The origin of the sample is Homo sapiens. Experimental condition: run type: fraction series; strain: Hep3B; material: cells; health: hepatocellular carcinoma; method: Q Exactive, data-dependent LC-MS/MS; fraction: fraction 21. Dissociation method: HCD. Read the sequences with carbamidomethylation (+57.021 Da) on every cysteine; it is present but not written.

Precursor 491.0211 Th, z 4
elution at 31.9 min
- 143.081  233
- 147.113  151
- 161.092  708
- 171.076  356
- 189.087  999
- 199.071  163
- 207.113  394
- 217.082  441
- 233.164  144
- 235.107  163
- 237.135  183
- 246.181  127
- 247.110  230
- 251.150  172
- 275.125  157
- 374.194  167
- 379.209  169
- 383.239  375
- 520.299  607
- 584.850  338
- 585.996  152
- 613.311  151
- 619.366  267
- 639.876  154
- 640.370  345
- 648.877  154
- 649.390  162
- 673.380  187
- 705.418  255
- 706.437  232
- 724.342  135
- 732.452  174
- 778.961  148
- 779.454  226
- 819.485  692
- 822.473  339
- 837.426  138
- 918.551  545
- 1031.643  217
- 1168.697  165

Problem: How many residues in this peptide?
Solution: Residues: 17.

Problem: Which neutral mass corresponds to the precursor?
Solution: Using (m/z − 1.00728) × 4, the mass is 1960.055 Da.

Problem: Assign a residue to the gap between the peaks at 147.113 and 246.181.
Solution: The residue mass of valine (V) is 99.068, which matches the gap of 99.068.

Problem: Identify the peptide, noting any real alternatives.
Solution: TSESFIQHIVSLVHHVK, confident, 99%

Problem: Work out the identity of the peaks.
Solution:
* 147.11 = y1
* 161.09 = a2
* 171.08 = b2-H2O
* 189.09 = b2
* 199.07 = internal SE-H2O
* 207.11 = internal SF-CO
* 217.08 = internal SE
* 235.11 = internal SF
* 237.14 = internal VH
* 246.18 = y2
* 251.15 = internal HI
* 275.13 = internal HH
* 374.19 = internal VHH
* 379.21 = internal IQH
* 383.24 = y3
* 520.30 = y4
* 584.85 = y10 2+
* 619.37 = y5
* 639.88 = y11-H2O 2+
* 640.37 = y11-NH3 2+
* 648.88 = y11 2+
* 705.42 = y12 2+
* 732.45 = y6
* 778.96 = y13 2+
* 819.49 = y7
* 822.47 = y14 2+
* 918.55 = y8
* 1031.64 = y9
* 1168.70 = y10